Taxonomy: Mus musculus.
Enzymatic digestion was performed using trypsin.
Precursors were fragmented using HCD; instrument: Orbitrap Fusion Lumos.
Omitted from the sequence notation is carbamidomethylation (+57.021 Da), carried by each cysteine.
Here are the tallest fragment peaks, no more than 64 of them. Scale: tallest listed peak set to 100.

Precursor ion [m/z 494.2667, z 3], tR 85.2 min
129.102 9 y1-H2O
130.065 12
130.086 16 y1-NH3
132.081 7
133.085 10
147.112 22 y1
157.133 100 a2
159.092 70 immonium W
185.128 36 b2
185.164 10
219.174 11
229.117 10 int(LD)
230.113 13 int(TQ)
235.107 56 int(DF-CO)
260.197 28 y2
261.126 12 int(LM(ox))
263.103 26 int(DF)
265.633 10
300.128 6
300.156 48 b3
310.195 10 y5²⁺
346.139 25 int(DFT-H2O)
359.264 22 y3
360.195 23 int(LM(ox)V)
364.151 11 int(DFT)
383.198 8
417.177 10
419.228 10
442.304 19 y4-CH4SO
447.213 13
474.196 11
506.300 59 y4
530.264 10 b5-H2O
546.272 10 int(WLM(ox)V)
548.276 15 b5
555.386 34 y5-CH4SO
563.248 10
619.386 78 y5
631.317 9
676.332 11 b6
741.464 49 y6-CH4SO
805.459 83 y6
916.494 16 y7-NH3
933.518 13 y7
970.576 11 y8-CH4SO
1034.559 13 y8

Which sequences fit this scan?
ALDFTQWLM(ox)VLK
Estimated probability: 99%
Runners-up: none found

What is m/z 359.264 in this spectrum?
That peak, m/z 359.264, is y3: the last 3 residues (VLK), charge 1+.

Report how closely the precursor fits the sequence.
Since the calculated m/z is 494.2671, the error works out to -0.9 ppm.

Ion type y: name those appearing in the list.
y1, y2, y3, y4, y5, y6, y7 and y8.